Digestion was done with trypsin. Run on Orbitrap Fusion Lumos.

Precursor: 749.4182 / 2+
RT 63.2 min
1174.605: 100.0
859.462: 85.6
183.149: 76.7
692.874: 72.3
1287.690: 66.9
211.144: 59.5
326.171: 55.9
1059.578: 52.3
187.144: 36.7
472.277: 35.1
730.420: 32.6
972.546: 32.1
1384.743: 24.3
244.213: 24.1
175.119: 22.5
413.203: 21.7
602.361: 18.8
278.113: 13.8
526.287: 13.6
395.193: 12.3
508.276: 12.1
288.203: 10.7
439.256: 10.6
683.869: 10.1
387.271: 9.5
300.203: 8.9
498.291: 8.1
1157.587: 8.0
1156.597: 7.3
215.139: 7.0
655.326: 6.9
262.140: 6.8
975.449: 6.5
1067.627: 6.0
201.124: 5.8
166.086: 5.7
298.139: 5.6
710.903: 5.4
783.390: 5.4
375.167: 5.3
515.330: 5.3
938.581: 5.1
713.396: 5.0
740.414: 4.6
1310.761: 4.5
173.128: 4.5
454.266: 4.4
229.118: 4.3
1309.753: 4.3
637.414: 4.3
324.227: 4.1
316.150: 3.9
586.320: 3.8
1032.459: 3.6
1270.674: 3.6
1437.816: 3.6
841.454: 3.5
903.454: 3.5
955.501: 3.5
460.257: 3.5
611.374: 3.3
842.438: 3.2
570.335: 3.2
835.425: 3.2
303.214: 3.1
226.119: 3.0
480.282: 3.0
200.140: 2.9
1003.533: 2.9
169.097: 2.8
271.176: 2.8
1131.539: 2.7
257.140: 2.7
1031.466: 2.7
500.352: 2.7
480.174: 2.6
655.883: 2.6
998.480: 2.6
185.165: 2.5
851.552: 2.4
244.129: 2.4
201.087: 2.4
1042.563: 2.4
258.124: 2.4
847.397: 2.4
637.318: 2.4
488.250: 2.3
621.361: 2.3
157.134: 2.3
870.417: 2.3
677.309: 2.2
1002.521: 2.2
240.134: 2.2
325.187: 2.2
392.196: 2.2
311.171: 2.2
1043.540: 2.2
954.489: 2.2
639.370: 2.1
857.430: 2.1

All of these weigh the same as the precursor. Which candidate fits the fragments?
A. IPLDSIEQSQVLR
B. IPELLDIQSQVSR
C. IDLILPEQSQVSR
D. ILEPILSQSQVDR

The answer is A. Matched b and y ion counts: 18 for A, 5 for B, 5 for C and 3 for D.

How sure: 0.99
Ions assigned:
m/z 175.119: y1 +R
m/z 288.203: y2 +L
m/z 387.271: y3 +V
m/z 515.330: y4 +Q
m/z 602.361: y5 +S
m/z 730.420: y6 +Q
m/z 859.462: y7 +E
m/z 972.546: y8 +I
m/z 1059.578: y9 +S
m/z 1174.605: y10 +D
m/z 1287.690: y11 +L
m/z 1384.743: y12 +P
m/z 692.874: y12 2+
m/z 211.144: b2 +IP
m/z 324.227: b3 +L
m/z 439.256: b4 +D
m/z 526.287: b5 +S
m/z 639.370: b6 +I
m/z 271.176: y2-NH3
m/z 713.396: y6-NH3
m/z 841.454: y7-H2O
m/z 842.438: y7-NH3
m/z 1156.597: y10-H2O
m/z 1157.587: y10-NH3
m/z 683.869: y12-H2O 2+
m/z 508.276: b5-H2O
m/z 621.361: b6-H2O
m/z 183.149: a2
m/z 498.291: a5
m/z 611.374: a6
m/z 740.414: precursor-H2O 2+
m/z 173.128: internal-SI-CO
m/z 201.124: internal-SI
m/z 229.118: internal-LD
m/z 298.139: internal-LDS-H2O
m/z 316.150: internal-LDS
m/z 326.171: internal-PLD
m/z 413.203: internal-PLDS
m/z 655.326: internal-PLDSIE